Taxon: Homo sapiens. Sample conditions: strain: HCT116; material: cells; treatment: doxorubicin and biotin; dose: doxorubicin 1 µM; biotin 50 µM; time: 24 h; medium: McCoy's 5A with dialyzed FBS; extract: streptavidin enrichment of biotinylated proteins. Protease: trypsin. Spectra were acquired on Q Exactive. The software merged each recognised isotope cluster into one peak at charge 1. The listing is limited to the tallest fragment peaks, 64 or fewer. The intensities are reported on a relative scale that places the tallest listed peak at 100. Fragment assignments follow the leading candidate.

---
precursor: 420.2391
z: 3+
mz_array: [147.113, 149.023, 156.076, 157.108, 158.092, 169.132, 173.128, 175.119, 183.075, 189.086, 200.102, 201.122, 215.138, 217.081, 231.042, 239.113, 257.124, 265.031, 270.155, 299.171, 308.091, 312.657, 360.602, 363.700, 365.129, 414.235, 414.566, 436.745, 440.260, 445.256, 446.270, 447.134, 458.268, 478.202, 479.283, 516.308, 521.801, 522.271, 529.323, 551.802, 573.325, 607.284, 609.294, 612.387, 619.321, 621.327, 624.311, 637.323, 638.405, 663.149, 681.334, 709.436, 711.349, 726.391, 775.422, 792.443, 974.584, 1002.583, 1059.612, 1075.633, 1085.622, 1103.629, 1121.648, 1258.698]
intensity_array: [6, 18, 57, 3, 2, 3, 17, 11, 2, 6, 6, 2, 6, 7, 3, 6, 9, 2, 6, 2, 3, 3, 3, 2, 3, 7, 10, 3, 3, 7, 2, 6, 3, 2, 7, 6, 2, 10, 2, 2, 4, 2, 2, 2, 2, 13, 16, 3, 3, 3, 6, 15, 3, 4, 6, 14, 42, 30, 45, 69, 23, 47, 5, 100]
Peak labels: 156.076 -> y1 +H, 257.124 -> y2 +T, 551.802 -> y10++, 270.155 -> b4++, 792.443 -> b7 +PVG, 445.256 -> b8++ +P, 1002.583 -> b9 +L, 1103.629 -> b10 +T, 239.113 -> y2-H2O, 775.422 -> b7-NH3, 1085.622 -> b10-H2O, 974.584 -> a9, 1075.633 -> a10, 414.235 -> p-H2O+++, 414.566 -> p-NH3+++, 1258.698 -> p
Proposed sequence: RPERPVGPLTH, probability 99%
Formula: C55H91N19O15 | Theoretical neutral mass: 1257.6942 Da | Precursor error: +1.0 ppm | Cleavages seen: 6 of 10 | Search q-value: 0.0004 | From protein: SH3 domain-containing kinase-binding protein 1 (SH3KBP1, Q96B97) | Residues: 421-431 | Organism: Homo sapiens | Cleavage: one end was not made by the enzyme